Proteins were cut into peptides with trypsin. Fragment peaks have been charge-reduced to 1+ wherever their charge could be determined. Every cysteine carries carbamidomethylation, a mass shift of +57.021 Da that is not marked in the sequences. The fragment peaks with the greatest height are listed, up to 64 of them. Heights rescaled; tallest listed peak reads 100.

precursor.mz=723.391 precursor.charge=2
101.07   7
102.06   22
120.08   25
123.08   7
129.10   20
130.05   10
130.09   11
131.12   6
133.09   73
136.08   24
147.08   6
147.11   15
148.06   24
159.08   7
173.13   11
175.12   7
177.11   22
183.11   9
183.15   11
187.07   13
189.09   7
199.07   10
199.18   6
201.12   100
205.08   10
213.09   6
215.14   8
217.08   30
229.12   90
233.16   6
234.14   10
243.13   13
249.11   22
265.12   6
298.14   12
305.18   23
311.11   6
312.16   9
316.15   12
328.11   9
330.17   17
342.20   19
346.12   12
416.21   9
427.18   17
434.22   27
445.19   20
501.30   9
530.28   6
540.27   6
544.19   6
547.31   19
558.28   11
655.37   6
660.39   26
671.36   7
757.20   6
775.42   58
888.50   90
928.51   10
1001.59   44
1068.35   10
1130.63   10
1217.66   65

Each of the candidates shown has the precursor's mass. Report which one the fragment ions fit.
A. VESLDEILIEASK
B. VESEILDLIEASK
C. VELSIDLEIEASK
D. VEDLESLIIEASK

Answer: B

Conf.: almost certain, 99%
Matched peaks: 102.06 = imm. E; 129.10 = y1-18; 130.09 = y1-17; 147.11 = y1; 159.08 = int. AS; 189.09 = int. ES-28; 199.07 = int. ES-18; 201.12 = a2; 215.14 = int. EI-28; 217.08 = int. ES; 229.12 = b2; 234.14 = y2; 243.13 = int. EI; 298.14 = b3-18; 305.18 = y3; 312.16 = int. SEI-18; 316.15 = b3; 328.11 = int. ESE-18; 330.17 = int. SEI; 342.20 = int. ILD; 346.12 = int. ESE; 416.21 = y4-18; 427.18 = b4-18; 434.22 = y4; 445.19 = b4; 501.30 = y9(2+); 530.28 = y5-17; 540.27 = b5-18; 547.31 = y5; 558.28 = b5; 660.39 = y6; 671.36 = b6; 775.42 = y7; 888.50 = y8; 1001.59 = y9; 1130.63 = y10; 1217.66 = y11